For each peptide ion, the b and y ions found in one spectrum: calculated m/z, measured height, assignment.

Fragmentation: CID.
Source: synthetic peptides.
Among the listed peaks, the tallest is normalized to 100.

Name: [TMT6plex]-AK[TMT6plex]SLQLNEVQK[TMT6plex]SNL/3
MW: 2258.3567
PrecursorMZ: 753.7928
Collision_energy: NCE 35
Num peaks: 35
301.207 6 b1+
329.736 2 b2++
373.252 6 b3++
429.794 16 b4++
459.285 2 y6++
493.824 65 b5++
523.806 3 y7++
550.366 31 b6++
580.827 2 y8++
607.387 58 b7++
637.369 20 y9++
658.465 27 b2+
671.908 100 b8++
690.435 36 y4+
701.399 9 y10++
721.443 91 b9++
745.497 3 b3+
785.472 24 b10++
801.457 14 y12++
818.493 39 y5+
858.581 7 b4+
917.562 27 y6+
964.101 16 b11++
980.086 5 y13++
986.640 14 b5+
1007.617 6 b12++
1046.604 9 y7+
1064.638 1 b13++
1099.724 6 b6+
1160.647 14 y8+
1213.767 2 b7+
1273.731 7 y9+
1342.809 2 b8+
1401.790 2 y10+
1441.878 1 b9+

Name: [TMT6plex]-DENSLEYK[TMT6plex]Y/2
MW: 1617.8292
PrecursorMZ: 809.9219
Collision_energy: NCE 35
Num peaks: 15
345.197 28 b1+
474.240 25 b2+
539.339 28 y2+
588.283 19 b3+
675.315 22 b4+
702.402 69 y3+
719.385 100 b8++
788.399 23 b5+
831.445 29 y4+
917.441 72 b6+
944.529 19 y5+
1031.561 23 y6+
1080.505 25 b7+
1145.604 31 y7+
1274.647 24 y8+

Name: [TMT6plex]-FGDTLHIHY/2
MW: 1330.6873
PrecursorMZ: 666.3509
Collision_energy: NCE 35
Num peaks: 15
319.140 28 y2+
377.239 1 b1+
432.224 6 y3+
450.742 19 b6++
507.285 16 b7++
549.287 18 b3+
569.283 4 y4+
575.814 100 b8++
650.335 3 b4+
763.419 10 b5+
783.415 10 y6+
900.478 27 b6+
955.463 1 y8+
1013.562 58 b7+
1150.621 1 b8+

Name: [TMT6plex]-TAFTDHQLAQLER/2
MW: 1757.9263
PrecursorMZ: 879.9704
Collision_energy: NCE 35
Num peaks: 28
331.218 6 b1+
402.255 8 b2+
417.246 8 y3+
515.761 12 b7++
545.304 4 y4+
549.323 8 b3+
572.303 6 b8++
607.822 6 b9++
616.341 8 y5+
650.371 4 b4+
671.851 6 b10++
714.865 4 y12++
728.393 4 b11++
729.425 10 y6+
765.398 85 b5+
792.915 4 b12++
857.484 23 y7+
902.457 8 b6+
994.543 100 y8+
1030.516 10 b7+
1109.570 8 y9+
1143.600 6 b8+
1210.617 13 y10+
1214.637 6 b9+
1342.695 2 b10+
1357.686 10 y11+
1428.723 8 y12+
1584.822 8 b12+

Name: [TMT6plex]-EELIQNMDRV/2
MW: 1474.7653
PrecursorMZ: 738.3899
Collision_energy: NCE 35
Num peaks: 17
274.187 47 y2+
359.213 22 b1+
389.214 3 y3+
488.255 47 b2+
520.255 5 y4+
601.339 52 b3+
634.298 13 y5+
679.850 100 b9++
714.424 68 b4+
762.356 19 y6+
842.482 42 b5+
875.440 26 y7+
956.525 22 b6+
988.524 43 y8+
1087.566 13 b7+
1117.567 28 y9+
1202.592 95 b8+

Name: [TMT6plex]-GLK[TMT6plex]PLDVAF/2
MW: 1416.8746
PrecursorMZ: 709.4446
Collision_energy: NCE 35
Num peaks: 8
400.276 1 b2+
484.339 4 b5++
541.852 100 b6++
591.387 29 b7++
626.905 27 b8++
661.356 2 y6+
757.534 5 b3+
1018.613 1 y7+

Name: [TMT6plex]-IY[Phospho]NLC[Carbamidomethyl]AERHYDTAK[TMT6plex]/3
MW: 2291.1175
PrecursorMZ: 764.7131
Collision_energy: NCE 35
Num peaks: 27
343.254 4 b1+
376.276 10 y1+
447.313 5 y2+
482.258 6 y6++
548.361 66 y3+
560.309 25 y7++
586.284 2 b2+
624.830 6 y8++
660.349 10 y9++
663.387 13 y4+
665.315 22 b8++
700.327 5 b3+
733.844 20 b9++
740.364 8 y10++
796.906 5 y11++
813.411 5 b4+
815.376 11 b10++
826.451 13 y5+
853.928 3 y12++
872.889 100 b11++
963.510 16 y6+
973.442 6 b5+
975.443 9 y13++
1044.479 4 b6+
1119.611 1 y7+
1173.521 9 b7+
1329.622 1 b8+

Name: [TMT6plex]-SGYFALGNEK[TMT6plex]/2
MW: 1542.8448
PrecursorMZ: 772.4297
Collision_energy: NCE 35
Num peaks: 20
317.202 11 b1+
374.224 15 b2+
376.276 44 y1+
504.290 2 y7++
505.318 16 y2+
537.287 44 b3+
585.821 1 y8++
619.361 18 y3+
676.383 100 y4+
684.355 54 b4+
755.393 63 b5+
789.467 46 y5+
860.504 52 y6+
868.477 56 b6+
925.498 16 b7+
1007.572 53 y7+
1039.541 17 b8+
1168.584 35 b9+
1170.636 12 y8+
1227.657 23 y9+

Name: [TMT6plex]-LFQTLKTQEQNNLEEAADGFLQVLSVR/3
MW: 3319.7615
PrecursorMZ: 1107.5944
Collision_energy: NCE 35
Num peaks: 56
361.219 14 y3+
474.303 10 y4+
573.372 10 y5+
618.381 1 b3+
638.356 2 y12++
659.882 1 b9++
701.430 20 y6+
719.429 2 b4+
723.911 3 b10++
780.933 2 b11++
814.515 20 y7+
823.941 2 y15++
832.513 6 b5+
837.954 6 b12++
880.963 2 y16++
894.496 14 b13++
937.984 4 y17++
959.018 11 b14++
960.608 8 b6+
961.583 10 y8+
1002.013 9 y18++
1018.604 32 y9+
1023.539 17 b15++
1059.057 18 b16++
1061.656 4 b7+
1066.535 4 y19++
1094.576 8 b17++
1130.564 1 y20++
1133.631 28 y10+
1152.089 21 b18++
1181.088 9 y21++
1189.714 5 b8+
1204.668 30 y11+
1245.135 24 y22++
1254.134 25 b20++
1275.706 20 y12+
1301.677 8 y23++
1310.676 19 b21++
1318.757 9 b9+
1352.201 4 y24++
1374.706 16 b22++
1404.748 15 y13+
1416.230 11 y25++
1424.240 37 b23++
1446.815 7 b10+
1480.782 100 b24++
1489.765 2 y26++
1524.298 12 b25++
1533.791 12 y14+
1560.858 3 b11+
1573.832 21 b26++
1646.875 4 y15+
1674.901 2 b12+
1760.918 1 y16+
1787.985 3 b13+
1874.961 2 y17+

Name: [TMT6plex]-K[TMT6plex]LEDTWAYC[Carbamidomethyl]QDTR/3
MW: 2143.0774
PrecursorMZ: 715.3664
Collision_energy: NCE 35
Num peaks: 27
276.167 22 y2+
350.760 1 b2++
415.281 7 b3++
472.794 46 b4++
523.318 5 b5++
550.235 1 y8++
587.428 2 b1+
616.358 12 b6++
651.877 13 b7++
658.272 2 y10++
679.283 17 y5+
700.512 6 b2+
733.408 8 b8++
813.424 3 b9++
829.555 2 b3+
842.346 7 y6+
877.453 3 b10++
913.383 7 y7+
934.966 100 b11++
944.582 3 b4+
985.490 2 b12++
1045.629 1 b5+
1099.463 3 y8+
1200.510 10 y9+
1231.709 2 b6+
1302.746 3 b7+
1465.809 1 b8+

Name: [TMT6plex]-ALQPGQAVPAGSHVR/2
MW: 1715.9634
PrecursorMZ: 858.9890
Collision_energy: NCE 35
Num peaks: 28
301.207 14 b1+
411.246 2 y3+
414.291 20 b2+
498.278 1 y4+
542.350 62 b3+
555.300 1 y5+
588.318 2 y12++
639.403 1 b4+
696.424 2 b5+
708.889 2 y14++
722.399 2 b13++
723.390 43 y7+
771.933 3 b14++
822.458 10 y8+
824.483 10 b6+
893.495 11 y9+
895.520 16 b7+
994.588 31 b8+
1021.554 3 y10+
1078.575 5 y11+
1162.678 2 b10+
1175.628 100 y12+
1219.700 2 b11+
1303.687 13 y13+
1306.732 2 b12+
1416.771 9 y14+
1443.791 1 b13+
1542.859 5 b14+

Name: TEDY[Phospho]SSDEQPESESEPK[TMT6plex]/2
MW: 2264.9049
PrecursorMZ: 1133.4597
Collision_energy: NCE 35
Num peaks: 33
376.276 8 y1+
473.328 100 y2+
589.154 14 b4+
602.371 12 y3+
630.319 8 y9++
676.186 3 b5+
689.403 36 y4+
694.841 2 y10++
752.354 6 y11++
763.218 5 b6+
818.446 25 y5+
839.386 7 y13++
878.245 31 b7+
905.478 58 y6+
960.901 15 y14++
1007.288 30 b8+
1018.415 25 y15++
1034.520 21 y7+
1082.936 27 y16++
1135.346 5 b9+
1232.399 4 b10+
1259.632 25 y9+
1361.442 12 b11+
1388.674 13 y10+
1448.474 5 b12+
1503.701 5 y11+
1577.516 5 b13+
1590.733 5 y12+
1664.548 6 b14+
1677.765 5 y13+
1793.591 33 b15+
1890.644 2 b16+
1920.795 7 y14+